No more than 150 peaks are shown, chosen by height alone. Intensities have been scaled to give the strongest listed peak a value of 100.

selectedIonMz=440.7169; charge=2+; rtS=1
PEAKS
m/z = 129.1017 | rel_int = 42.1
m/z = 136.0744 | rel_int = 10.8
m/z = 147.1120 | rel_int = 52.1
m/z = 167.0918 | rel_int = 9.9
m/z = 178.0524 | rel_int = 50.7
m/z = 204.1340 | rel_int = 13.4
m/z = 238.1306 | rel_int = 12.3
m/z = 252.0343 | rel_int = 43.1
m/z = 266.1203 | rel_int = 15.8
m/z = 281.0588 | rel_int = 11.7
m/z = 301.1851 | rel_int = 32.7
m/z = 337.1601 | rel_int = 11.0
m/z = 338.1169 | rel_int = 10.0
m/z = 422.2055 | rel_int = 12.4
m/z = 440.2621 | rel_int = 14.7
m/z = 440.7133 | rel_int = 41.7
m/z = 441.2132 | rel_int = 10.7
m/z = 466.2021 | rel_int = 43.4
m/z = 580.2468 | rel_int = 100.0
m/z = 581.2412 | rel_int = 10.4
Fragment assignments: 147.11 y_1, 204.13 y_2, 301.19 y_3, 266.12 b_2, 337.16 b_3, 466.20 b_4, 580.25 b_5, 129.10 y_1-H2O, 167.09 a_1, 238.13 a_2, 440.71 precursor^2, 441.21 precursor^2 iso1
Best candidate: (+57.02)-HAAENPGK
Reliability: low
Alternative assignments: H(+57.02)AAENPGK, very low
The fragments leave the site open.

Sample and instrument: Sample species: Mus musculus. This study looks for mouse intestinal crypt proteins that bind the circular RNA circDmbt1. Crypt protein extracts were pulled down with a biotin-labelled circDmbt1 probe or a control probe and analysed by mass spectrometry. Recorded for this sample: material: intestinal crypt protein extract; treatment: control RNA probe pull-down; extract: biotin RNA probe pull-down eluate. Protein digestion was performed with trypsin. Peptides were fragmented with HCD and the spectra were recorded on Q Exactive.